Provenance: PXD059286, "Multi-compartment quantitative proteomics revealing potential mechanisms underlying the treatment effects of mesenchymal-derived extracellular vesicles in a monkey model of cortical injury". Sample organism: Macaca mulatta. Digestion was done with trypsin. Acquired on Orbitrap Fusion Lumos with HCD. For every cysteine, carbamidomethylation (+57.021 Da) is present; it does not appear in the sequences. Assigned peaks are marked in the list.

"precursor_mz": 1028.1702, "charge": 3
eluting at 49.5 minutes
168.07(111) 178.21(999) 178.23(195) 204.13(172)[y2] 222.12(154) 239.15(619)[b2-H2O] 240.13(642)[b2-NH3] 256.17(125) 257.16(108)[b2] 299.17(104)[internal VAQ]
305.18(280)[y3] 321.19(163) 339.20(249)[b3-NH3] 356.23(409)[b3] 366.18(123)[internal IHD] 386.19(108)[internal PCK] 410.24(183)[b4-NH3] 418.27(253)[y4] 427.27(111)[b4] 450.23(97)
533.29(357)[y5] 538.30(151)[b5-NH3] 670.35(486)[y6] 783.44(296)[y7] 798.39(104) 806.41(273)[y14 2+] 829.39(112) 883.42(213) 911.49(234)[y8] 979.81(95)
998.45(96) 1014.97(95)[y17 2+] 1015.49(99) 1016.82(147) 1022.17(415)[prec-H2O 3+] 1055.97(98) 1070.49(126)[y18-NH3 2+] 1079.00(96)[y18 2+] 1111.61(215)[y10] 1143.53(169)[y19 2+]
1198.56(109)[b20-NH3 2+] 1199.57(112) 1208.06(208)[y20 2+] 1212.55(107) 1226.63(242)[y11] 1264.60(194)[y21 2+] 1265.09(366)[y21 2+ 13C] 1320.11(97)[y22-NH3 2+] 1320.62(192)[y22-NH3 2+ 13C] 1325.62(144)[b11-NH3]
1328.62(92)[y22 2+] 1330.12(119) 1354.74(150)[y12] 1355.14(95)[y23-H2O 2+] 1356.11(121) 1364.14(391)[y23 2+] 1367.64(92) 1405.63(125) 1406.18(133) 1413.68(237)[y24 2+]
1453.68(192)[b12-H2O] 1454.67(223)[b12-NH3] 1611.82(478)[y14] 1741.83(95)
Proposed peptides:
1) QKVAQLEEQCQEPCKDTVQIHDITGK, 99%
Molecular formula: C128H212N38O46S2
Matched intensity: 72%
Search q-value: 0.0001